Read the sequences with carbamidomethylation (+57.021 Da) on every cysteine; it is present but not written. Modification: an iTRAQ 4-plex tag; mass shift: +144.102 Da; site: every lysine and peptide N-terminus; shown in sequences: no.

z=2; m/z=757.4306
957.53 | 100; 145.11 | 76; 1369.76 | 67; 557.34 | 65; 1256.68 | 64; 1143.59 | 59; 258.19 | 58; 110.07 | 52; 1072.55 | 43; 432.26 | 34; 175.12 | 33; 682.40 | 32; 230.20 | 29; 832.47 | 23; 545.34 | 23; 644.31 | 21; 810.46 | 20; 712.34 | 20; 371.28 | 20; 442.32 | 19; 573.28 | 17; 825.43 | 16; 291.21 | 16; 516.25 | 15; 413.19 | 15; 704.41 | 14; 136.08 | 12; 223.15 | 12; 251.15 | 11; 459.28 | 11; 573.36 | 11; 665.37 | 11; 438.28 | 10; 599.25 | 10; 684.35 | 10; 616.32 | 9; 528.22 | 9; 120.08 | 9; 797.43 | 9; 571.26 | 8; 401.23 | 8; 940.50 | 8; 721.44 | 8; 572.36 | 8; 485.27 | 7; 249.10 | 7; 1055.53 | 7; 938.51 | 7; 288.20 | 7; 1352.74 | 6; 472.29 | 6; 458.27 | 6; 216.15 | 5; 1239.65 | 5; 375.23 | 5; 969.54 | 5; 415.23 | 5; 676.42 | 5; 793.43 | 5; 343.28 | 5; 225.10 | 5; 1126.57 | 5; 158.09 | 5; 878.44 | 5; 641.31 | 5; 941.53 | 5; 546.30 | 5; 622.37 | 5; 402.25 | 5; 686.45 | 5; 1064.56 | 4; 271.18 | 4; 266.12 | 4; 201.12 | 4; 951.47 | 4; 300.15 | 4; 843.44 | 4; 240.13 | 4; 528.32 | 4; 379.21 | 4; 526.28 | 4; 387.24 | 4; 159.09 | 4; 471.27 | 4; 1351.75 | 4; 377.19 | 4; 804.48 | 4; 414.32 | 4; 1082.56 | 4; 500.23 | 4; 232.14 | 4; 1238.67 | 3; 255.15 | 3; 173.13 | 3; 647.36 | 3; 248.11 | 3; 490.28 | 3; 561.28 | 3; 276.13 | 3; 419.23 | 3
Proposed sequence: LLADFQHIGSIR - near certain
Molecular formula: C66[13C]3H112N19[15N]O18
Explained intensity: 69%
Bonds covered: 11 of 11
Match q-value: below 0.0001
Taxon: Mus musculus
Observed mass: 1512.847 Da
Ions assigned: [(110.07, "immonium H"), (120.08, "immonium F"), (145.11, "cleaved tag"), (158.09, "y1-NH3"), (173.13, "int. SI-CO"), (175.12, "y1"), (201.12, "int. SI"), (223.15, "int. HI-CO"), (230.20, "a1"), (251.15, "int. HI"), (258.19, "b1"), (266.12, "int. QH"), (271.18, "y2-NH3"), (276.13, "int. FQ"), (288.20, "y2"), (300.15, "int. LAD"), (343.28, "a2"), (371.28, "b2"), (375.23, "y3"), (379.21, "int. QHI"), (413.19, "int. FQH"), (414.32, "a3"), (415.23, "y4-NH3"), (432.26, "y4"), (442.32, "b3"), (485.27, "b7++"), (526.28, "int. FQHI"), (528.22, "int. DFQH"), (545.34, "y5"), (557.34, "b4"), (665.37, "y6-NH3"), (676.42, "a5"), (682.40, "y6"), (704.41, "b5"), (793.43, "y7-NH3"), (804.48, "a6"), (810.46, "y7"), (832.47, "b6"), (940.50, "y8-NH3"), (941.53, "a7"), (957.53, "y8"), (969.54, "b7"), (1055.53, "y9-NH3"), (1072.55, "y9"), (1126.57, "y10-NH3"), (1143.59, "y10"), (1238.67, "y11-H2O"), (1239.65, "y11-NH3"), (1256.68, "y11")]

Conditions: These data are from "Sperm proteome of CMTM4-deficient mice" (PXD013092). Sample: Mus musculus. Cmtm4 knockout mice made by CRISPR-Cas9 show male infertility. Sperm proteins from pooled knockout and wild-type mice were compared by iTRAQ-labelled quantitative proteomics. Sample details: material: sperm; itraq mix: Cmtm4 knockout and wild type. Protease for the digest: trypsin. Acquisition instrument: Q Exactive.